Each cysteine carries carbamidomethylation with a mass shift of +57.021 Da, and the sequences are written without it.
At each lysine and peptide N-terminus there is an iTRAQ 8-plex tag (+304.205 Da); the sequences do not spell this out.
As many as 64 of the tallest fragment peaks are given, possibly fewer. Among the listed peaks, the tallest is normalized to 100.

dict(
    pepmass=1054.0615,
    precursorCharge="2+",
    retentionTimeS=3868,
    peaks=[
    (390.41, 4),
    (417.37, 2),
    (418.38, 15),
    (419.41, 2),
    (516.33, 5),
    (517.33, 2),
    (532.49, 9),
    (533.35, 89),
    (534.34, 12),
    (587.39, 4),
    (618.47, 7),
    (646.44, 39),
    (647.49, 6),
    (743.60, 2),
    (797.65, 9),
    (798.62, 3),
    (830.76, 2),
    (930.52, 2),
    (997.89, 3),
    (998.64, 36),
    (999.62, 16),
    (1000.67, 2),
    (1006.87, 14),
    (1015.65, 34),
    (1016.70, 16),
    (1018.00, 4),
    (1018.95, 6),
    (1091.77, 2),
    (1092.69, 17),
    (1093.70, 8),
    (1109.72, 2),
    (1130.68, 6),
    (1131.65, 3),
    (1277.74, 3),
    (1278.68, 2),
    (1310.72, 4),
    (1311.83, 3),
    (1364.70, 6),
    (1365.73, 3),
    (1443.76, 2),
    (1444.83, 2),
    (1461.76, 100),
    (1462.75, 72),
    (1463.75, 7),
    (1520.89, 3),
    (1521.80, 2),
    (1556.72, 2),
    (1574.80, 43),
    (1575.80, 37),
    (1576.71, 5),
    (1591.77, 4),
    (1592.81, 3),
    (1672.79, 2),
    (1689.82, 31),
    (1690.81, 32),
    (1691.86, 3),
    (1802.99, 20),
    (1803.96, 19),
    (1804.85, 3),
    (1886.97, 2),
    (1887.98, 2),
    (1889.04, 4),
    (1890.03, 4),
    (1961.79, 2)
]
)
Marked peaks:
a(1): 390.41
b(1): 418.38
y(4): 516.33
y(4) isotope: 517.33
b(2): 533.35
b(2) isotope: 534.34
y(5): 587.39
a(3): 618.47
b(3): 646.44
b(3) isotope: 647.49
b(4): 743.60
y(7): 797.65
y(7) isotope: 798.62
y(8): 1015.65
y(8) isotope: 1016.70
b(7): 1092.69
b(7) isotope: 1093.70
y(9): 1130.68
y(9) isotope: 1131.65
y(10): 1277.74
y(10) isotope: 1278.68
b(8): 1310.72
b(8) isotope: 1311.83
y(11): 1364.70
y(11) isotope: 1365.73
y(12)-H2O: 1443.76
y(12)-H2O isotope: 1444.83
y(12): 1461.76
y(12) isotope: 1462.75
b(10): 1520.89
b(10) isotope: 1521.80
y(13): 1574.80
y(13) isotope: 1575.80
b(11): 1591.77
b(11) isotope: 1592.81
y(14)-NH3: 1672.79
y(14): 1689.82
y(14) isotope: 1690.81
Candidate: IDIPSFDW[+31.9898]PIAPFPR - 90%
Formula: C94[13C]7H147N22[15N]O26
Theoretical neutral mass: 2106.1093 Da
Precursor mass error: -0.4 ppm
Matched intensity: 79%
Backbone bonds with an ion: 10 of 14
Protein: 4-aminobutyrate aminotransferase, mitochondrial (Abat, P50554)
Position in protein: 236-250
Residues the ladder does not order: P9-I10, P12-R15

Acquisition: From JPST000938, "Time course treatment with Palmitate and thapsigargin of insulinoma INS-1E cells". This sample is of Rattus rattus origin. Recorded for this sample: material: INS-1E insulinoma cells; strain: INS-1E. The proteins underwent trypsin digestion. Peptides were fragmented with CID and the spectra were recorded on LTQ Orbitrap Velos. Fragment m/z values are accurate only to about 0.5.